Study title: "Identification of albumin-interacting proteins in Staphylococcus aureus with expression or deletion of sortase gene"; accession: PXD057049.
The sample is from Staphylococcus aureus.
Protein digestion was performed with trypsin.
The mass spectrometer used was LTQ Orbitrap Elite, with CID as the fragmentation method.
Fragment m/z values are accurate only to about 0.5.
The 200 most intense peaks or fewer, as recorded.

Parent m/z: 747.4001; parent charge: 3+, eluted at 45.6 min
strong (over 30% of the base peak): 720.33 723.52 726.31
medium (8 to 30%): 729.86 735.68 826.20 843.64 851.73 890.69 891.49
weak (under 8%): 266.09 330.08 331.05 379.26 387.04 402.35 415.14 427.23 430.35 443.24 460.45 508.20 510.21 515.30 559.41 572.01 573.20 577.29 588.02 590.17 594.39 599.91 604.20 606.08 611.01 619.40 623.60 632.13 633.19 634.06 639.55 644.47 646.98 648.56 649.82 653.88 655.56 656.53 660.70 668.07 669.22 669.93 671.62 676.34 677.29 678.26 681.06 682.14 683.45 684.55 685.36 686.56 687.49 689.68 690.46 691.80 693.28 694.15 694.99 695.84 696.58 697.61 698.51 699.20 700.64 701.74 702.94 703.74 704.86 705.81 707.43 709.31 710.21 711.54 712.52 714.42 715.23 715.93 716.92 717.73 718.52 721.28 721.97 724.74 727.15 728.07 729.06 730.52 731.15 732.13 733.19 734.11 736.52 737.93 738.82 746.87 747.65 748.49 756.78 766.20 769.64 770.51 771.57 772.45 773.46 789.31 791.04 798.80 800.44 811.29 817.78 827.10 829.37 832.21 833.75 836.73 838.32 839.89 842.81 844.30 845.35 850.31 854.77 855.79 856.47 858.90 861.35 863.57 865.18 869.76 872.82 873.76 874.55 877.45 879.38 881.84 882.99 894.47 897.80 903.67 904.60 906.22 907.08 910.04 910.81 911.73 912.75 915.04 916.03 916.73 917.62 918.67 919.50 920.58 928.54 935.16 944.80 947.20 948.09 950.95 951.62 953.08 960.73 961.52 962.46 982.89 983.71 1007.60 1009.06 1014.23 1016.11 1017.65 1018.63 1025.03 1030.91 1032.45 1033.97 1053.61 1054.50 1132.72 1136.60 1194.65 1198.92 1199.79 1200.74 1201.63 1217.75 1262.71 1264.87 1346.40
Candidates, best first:
1) EM[Oxidation]ALELFKPFVM[Oxidation]KELVQR (prob. 0.99)
Monoisotopic mass: 2239.1745 Da
Error: +1.8 ppm
Matched intensity: 21%
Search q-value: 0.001
Neutral mass: 2239.178 Da
Stretches of unproven order: E1-A3, K8-K13, E14-R18
Ion assignments:
  644.47 y5
  695.84 y11^2+
  769.64 y12^2+
  826.20 y13^2+
  890.69 y14^2+
  947.20 y15^2+
  330.08 b3-H2O
  443.24 b4-H2O
  685.36 b6-H2O
  726.31 b12-H2O^2+ or b12-NH3^2+